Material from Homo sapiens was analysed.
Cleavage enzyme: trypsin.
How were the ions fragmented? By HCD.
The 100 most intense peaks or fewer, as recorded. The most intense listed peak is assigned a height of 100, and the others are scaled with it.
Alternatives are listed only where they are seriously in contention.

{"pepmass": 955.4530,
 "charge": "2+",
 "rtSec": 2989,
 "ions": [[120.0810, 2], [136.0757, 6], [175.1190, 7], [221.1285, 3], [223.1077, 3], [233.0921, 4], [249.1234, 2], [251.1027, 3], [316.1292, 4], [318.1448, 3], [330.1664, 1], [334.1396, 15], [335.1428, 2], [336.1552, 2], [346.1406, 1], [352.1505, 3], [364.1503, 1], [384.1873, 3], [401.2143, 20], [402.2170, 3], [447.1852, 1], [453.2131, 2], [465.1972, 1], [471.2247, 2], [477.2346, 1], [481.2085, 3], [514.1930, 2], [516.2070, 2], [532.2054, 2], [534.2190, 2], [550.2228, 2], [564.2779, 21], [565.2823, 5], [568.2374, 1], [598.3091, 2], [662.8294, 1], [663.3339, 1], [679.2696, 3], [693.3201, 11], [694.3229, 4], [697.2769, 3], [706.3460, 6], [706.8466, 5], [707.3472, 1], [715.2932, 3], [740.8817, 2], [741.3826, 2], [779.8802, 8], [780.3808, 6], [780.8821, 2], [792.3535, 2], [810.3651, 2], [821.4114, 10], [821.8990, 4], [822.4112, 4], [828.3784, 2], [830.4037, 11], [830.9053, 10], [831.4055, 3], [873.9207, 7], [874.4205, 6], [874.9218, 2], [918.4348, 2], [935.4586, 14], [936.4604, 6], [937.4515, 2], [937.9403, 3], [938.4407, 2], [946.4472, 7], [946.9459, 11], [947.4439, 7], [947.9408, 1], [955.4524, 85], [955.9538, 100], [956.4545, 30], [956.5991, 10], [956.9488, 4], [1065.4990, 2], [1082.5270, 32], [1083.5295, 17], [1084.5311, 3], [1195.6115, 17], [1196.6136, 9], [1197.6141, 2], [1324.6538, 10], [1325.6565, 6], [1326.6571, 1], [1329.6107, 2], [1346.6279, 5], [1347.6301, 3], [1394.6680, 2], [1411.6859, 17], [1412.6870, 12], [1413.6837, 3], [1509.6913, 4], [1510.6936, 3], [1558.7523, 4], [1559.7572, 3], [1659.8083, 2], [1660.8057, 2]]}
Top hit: YSTFSEIFNKEYPER
ID confidence: 0.99
Mods: none
Formula: C88H124N20O28
Theoretical neutral mass: 1908.8894 Da
Bonds covered: 13 of 14
Protein match: Transketolase-like protein 1 (TKTL1, P51854)
Residues: 318-332
Species: Homo sapiens
Precursor neutral mass: 1908.891 Da
Fragment annotation: 955.95 precursor^2 13C; 955.45 precursor^2; 1082.53 y8; 956.45 precursor^2 13C2; 564.28 y4; 401.21 y3; 1411.69 y11; 1083.53 y8 13C; 1195.61 y9; 334.14 b3-H2O; 935.46 y7; 1412.69 y11 13C; 946.95 precursor-NH3^2; 693.32 y5; 830.40 y13^2; 821.41 y6; 830.91 y13^2 13C; 1324.65 y10; 1196.61 y9 13C; 779.88 y12^2; 175.12 y1; 947.44 precursor-NH3^2 13C; 946.45 precursor-H2O^2; 873.92 y14^2; 1325.66 y10 13C; 936.46 y7 13C; 874.42 y14^2 13C; 780.38 y12^2 13C; 706.35 y11^2; 136.08 immonium Y; 1346.63 b11; 565.28 y4 13C; 706.85 y11^2 13C; 1558.75 y12; 233.09 b2-H2O; 822.41 y6 13C; 1509.69 b12; 956.95 precursor^2 13C3; 821.90 y13-NH3^2; 694.32 y5 13C; 1347.63 b11 13C; 1510.69 b12 13C; 1559.76 y12 13C; 831.41 y13^2 13C2; 251.10 b2; 481.21 b4-H2O; 384.19 y3-NH3; 223.11 a2; 697.28 b6-H2O; 1084.53 y8 13C2; 318.14 STF-H2O internal; 402.22 y3 13C; 352.15 b3; 715.29 b6; 221.13 TF-CO internal; 1413.68 y11 13C2; 120.08 immonium F; 1065.50 y8-NH3; 335.14 b3-H2O 13C; 1197.61 y9 13C2; 598.31 y9^2; 874.92 y14^2 13C2; 828.38 b7; 249.12 TF internal; 1394.67 y11-NH3; 336.16 STF internal; 1659.81 y13; 780.88 y12^2 13C2; 810.37 b7-H2O; 918.43 y7-NH3; 1329.61 b11-NH3; 1660.81 y13 13C; 1326.66 y10 13C2; 364.15 FSE internal; 947.94 precursor-NH3^2 13C2; 346.14 FSE-H2O internal; 707.35 y11^2 13C2; 330.17 SEI internal; 662.83 y10^2; 568.24 b5-H2O; 477.23 FSEI internal; 465.20 TFSE internal; 663.33 y10^2 13C